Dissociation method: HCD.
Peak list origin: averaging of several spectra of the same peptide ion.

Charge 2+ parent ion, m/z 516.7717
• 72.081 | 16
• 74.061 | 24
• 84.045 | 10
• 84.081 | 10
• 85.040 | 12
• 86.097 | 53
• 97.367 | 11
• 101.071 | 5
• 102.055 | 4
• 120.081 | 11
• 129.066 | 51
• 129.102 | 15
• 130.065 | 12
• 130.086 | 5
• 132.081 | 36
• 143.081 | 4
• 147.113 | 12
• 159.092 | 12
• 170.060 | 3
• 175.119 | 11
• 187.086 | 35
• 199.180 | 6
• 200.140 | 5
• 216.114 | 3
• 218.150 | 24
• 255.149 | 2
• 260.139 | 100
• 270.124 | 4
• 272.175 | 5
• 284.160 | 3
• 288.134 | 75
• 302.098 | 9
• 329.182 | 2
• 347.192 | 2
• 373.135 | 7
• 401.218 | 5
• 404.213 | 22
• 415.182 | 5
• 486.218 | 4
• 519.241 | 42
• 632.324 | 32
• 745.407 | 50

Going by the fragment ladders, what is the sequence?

For the precursor at m/z 516.7717 in charge state 2+, the neutral mass is 1031.529 Da.

y series from the C-terminal end, starting value H2O + H+ (19.018):
y1 147.113: +128.095 = K
y2 218.150: +71.037 = A
y3 347.192: +129.042 = E
y4 404.213: +57.021 = G
y5 519.241: +115.028 = possibly D
y6 632.324: +113.083 = L/I
y7 745.407: +113.083 = L/I
Remaining mass between the last y ion and MH+: 287.13 = a gap that fits M + R, or T + W (order open)

b series | from N-terminus | start H+ (1.007):
b2 288.134: +287.127 = a gap that fits M + R, or T + W (order open)
b3 401.218: +113.084 = L/I

These singly charged ions give only part of the sequence: <gap 287.127>LL<gap 115.028>GEAK. I and L are not distinguished.

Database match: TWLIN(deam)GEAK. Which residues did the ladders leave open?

Gap 287.127 -> TW (287.127)
Gap 115.028 -> N(deam) (115.027)
Peptide mass: 1031.529 Da (calculated).

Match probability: 0.99
Annotation:
- 260.139: a2
- 288.134: b2
- 86.097: imm(L/I)
- 745.407: y7
- 519.241: y5
- 632.324: y6
- 218.150: y2
- 74.061: a1
- 404.213: y4
- 129.102: y1-H2O
- 147.113: y1
- 159.092: imm(W)
- 84.081: imm(K-NH3)
- 84.045: imm(E-H2O)
- 302.098: N(deam)GE internal
- 373.135: N(deam)GEA internal
- 415.182: IN(deam)GE internal
- 401.218: b3
- 130.086: y1-NH3
- 200.140: y2-H2O
- 102.055: imm(E)
- 270.124: b2-H2O
- 329.182: y3-H2O
- 347.192: y3